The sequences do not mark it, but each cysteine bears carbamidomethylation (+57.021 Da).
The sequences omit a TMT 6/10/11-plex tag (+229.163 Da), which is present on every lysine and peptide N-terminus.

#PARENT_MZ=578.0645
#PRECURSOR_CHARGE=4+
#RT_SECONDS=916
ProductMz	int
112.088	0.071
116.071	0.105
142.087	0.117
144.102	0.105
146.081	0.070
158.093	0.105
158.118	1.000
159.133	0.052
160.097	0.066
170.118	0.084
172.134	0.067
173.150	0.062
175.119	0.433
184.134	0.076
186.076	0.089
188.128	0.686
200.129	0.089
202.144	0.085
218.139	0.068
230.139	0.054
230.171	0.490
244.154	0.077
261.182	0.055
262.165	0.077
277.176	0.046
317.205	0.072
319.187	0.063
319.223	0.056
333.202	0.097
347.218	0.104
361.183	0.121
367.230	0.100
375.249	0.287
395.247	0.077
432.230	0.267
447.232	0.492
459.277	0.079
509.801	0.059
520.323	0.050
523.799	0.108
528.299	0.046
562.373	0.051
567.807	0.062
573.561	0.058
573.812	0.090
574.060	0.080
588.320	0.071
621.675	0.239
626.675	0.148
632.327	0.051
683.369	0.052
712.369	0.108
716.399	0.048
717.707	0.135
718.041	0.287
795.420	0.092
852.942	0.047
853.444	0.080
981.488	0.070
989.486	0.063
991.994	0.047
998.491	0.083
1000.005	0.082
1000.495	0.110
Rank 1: SDKQEEQSKDANSR (prob. 0.99)
Modifications: only the fixed ones
Calculated monoisotopic mass: 2308.2228 Da
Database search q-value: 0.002
From protein: Supervillin (Svil, Q8K4L3)
Protein positions: 147-160
Protein's organism: Mus musculus
Measured neutral mass: 2308.229 Da
Identified fragments:
y4	447.232
cleaved tag	230.171
y1	175.119
b2	432.230
b10^3	621.675
y12^3	626.675
b5^2	523.799
y1-NH3	158.093
precursor-NH3^4	573.812
precursor-NH3^4 M+1	574.060
b4^2	459.277
b3^2	395.247
b1	317.205
b6^2	588.320
immonium R-NH3	112.088
y8^2	567.807
precursor-H2O^4	573.561
b12^3	683.369
y9^2	632.327

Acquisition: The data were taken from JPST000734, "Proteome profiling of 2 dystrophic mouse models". This one is from Mus musculus. Experimental condition: strain: C57BL/6 background; material: tibialis anterior muscle; health: mixed: healthy and Duchenne muscular dystrophy models; time: 16 weeks of age; multiplexed genotypes: wild type, mdx, mdx52 (3 mice each); fraction: IEF fraction 65. Digestion: trypsin. Setup: Q Exactive, HCD.